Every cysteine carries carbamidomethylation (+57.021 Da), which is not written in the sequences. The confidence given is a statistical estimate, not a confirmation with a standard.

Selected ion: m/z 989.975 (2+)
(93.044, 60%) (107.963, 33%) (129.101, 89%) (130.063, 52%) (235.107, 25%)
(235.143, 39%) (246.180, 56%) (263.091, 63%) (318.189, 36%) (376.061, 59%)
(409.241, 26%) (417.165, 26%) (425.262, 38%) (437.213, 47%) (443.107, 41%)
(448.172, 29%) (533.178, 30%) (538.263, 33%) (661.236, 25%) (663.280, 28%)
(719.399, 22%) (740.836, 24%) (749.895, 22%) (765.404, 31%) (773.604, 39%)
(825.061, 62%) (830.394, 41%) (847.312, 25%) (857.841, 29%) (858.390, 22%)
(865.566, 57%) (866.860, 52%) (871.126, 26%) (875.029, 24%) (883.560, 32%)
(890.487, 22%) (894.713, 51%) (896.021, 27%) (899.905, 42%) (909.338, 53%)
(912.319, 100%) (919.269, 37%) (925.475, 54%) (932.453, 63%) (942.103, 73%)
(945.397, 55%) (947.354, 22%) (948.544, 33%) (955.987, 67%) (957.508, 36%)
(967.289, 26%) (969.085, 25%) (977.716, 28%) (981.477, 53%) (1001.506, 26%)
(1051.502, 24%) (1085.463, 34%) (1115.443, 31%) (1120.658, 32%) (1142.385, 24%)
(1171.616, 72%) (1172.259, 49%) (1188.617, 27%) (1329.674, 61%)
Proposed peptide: DFGEETEGLHVVQEYVK (very likely, 90%)
Mods: none
Explained intensity: 20%
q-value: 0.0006
Source protein: 40S ribosomal protein S12 (L484_003301, W9RC98)
Protein positions: 102-118
Measured neutral mass: 1977.935 Da
Residues whose order the peaks leave open: F2-G3, E4-E7, G8-H10, V12-E14, V16-K17
Peaks accounted for: [(129.101, "y1-H2O"), (235.107, "a2"), (246.180, "y2"), (409.241, "y3"), (661.236, "b6-H2O"), (765.404, "y6"), (830.394, "y14++"), (847.312, "b8-H2O"), (858.390, "b15-H2O++"), (932.453, "y16++"), (1115.443, "b10"), (1171.616, "y10")]

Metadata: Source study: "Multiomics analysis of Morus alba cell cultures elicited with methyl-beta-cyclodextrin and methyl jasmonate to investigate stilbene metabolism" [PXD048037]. The sample under study is from Morus alba. Sample details: material: suspension culture cells; extract: total protein, phenol extraction, tryptic digest; time: 24 h. Peptides were generated by digestion with trypsin. Fragment spectra were generated by CID and measured on 6550 iFunnel Q-TOF LC/MS.